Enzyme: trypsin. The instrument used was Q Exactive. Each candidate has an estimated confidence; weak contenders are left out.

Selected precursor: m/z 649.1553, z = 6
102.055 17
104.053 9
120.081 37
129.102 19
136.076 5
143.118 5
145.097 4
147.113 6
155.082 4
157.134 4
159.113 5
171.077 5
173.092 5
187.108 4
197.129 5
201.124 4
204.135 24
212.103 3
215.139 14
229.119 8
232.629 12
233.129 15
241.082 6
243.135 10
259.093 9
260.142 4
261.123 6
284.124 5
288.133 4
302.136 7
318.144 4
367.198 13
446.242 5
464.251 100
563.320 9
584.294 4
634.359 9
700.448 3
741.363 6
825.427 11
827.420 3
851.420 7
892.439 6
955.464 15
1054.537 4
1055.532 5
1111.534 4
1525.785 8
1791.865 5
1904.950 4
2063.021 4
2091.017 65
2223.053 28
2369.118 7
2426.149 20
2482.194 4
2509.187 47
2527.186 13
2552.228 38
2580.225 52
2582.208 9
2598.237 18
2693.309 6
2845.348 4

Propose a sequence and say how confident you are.
- ATEMKPFLMKPNHHELGEMFGTAITSVEEAVPYGK 0.99

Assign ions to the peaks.
464.251 → y_4
2091.017 → b_18
2580.225 → b_23-H2O
2509.187 → b_22-H2O
120.081 → imm F
204.135 → y_2
2426.149 → b_21
129.102 → y_1-H2O
2598.237 → b_23
102.055 → imm E
233.129 → PY-CO internal
215.139 → IT internal
367.198 → y_3
2527.186 → b_22
232.629 → y_4++
243.135 → EL internal
104.053 → imm M
634.359 → y_6
259.093 → EE internal
563.320 → y_5
229.119 → VE internal
302.136 → b_3
2369.118 → b_20
741.363 → b_19+++
892.439 → y_8
241.082 → EE-H2O internal
261.123 → PY internal
2693.309 → b_24-H2O
147.113 → y_1
136.076 → imm Y
284.124 → b_3-H2O
173.092 → b_2
446.242 → y_4-H2O
197.129 → VP internal
1791.865 → b_15
155.082 → b_2-H2O
201.124 → VE-CO internal
187.108 → y_2-NH3
260.142 → MK internal
318.144 → PYG internal
2063.021 → a_18
1111.534 → b_19++
145.097 → a_2
1904.950 → b_16
212.103 → PN internal

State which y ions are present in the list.
y1, y2, y3, y4, y5, y6 and y8.

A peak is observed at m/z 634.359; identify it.
The peak at m/z 634.359 is assigned to y_6, which represents the last 6 residues (AVPYGK), charge 1+.

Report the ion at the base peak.
m/z 464.251 is due to y_4, that is, the last 4 residues (PYGK), charge 1+.